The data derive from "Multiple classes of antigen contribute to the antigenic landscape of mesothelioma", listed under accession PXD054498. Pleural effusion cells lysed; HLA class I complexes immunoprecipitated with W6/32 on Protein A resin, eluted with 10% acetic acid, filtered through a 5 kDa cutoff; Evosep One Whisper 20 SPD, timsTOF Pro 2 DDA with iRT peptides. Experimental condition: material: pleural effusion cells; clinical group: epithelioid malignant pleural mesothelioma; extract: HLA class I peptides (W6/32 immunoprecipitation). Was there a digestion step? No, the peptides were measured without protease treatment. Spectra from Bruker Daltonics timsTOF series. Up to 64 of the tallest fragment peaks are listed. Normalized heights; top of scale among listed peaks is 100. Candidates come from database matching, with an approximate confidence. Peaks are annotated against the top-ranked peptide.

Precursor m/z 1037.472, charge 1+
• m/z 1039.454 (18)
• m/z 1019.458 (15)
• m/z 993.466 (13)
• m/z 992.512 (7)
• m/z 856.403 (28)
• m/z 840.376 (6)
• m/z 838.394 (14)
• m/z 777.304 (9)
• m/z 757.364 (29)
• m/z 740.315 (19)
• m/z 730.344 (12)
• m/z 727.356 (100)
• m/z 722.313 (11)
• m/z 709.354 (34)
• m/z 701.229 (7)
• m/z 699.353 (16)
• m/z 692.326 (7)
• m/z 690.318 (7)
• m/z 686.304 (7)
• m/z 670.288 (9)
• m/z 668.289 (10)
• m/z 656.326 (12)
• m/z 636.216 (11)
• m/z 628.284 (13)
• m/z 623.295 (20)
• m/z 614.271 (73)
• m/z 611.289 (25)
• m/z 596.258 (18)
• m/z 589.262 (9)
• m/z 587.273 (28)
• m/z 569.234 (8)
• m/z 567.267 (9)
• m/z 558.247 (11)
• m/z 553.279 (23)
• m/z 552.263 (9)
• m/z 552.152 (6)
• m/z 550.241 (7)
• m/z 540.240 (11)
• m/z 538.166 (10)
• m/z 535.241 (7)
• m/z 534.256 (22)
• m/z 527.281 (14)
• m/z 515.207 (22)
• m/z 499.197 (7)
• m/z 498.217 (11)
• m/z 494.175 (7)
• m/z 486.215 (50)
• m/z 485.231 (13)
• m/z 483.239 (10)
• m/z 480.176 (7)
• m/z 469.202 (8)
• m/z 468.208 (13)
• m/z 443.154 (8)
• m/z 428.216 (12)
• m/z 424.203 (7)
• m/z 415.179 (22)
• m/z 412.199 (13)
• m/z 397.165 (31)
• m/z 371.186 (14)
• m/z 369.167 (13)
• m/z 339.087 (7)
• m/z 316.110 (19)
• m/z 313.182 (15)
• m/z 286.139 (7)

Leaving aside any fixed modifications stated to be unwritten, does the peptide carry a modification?
Modifications to report: none.

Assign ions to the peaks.
424.203 [y(3) +LEY], 552.263 [y(4) +Q], 623.295 [y(5) +A], 316.110 [b(3) +EAD], 415.179 [b(4) +V], 486.215 [b(5) +A], 614.271 [b(6) +Q], 727.356 [b(7) +L], 856.403 [b(8) +E], 534.256 [y(4)-H2O], 535.241 [y(4)-NH3], 397.165 [b(4)-H2O], 468.208 [b(5)-H2O], 596.258 [b(6)-H2O], 709.354 [b(7)-H2O], 838.394 [b(8)-H2O], 699.353 [a(7)], 1019.458 [prec-H2O], 286.139 [internal-ADV], 313.182 [internal-AQL], 371.186 [internal-QLE]

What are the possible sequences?
EADVAQLEY
Match probability: 99%
Not ruled out: -

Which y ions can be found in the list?
y3, y4 and y5.

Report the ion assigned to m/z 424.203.
m/z 424.203 is identified as y(3), representing the last 3 residues (LEY), charge 1+.